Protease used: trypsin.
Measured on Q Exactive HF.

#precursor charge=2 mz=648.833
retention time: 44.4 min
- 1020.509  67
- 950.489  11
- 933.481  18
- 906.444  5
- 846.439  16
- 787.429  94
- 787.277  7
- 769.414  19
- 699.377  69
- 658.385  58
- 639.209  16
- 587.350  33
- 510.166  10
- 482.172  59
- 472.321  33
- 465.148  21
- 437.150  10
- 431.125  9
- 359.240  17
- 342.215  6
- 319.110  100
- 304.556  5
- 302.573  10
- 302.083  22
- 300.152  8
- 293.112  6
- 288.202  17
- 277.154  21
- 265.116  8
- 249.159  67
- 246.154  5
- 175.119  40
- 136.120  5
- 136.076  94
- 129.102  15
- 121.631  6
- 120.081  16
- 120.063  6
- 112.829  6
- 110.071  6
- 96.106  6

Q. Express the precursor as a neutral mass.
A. 1295.651 Da, which is the difference m/z − 1.00728 multiplied by 2.

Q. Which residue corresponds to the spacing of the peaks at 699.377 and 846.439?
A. Observed difference: 147.062. Matching residue: phenylalanine (F). Residue mass: 147.068.

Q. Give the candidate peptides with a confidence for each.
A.
  YLSSFPVQAER: near certain

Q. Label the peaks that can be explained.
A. 175.119 [y1] | 699.377 [y6] | 846.439 [y7] | 933.481 [y8] | 1020.509 [y9] | 277.154 [b2] | 249.159 [a2] | 120.081 [F immonium] | 136.076 [Y immonium]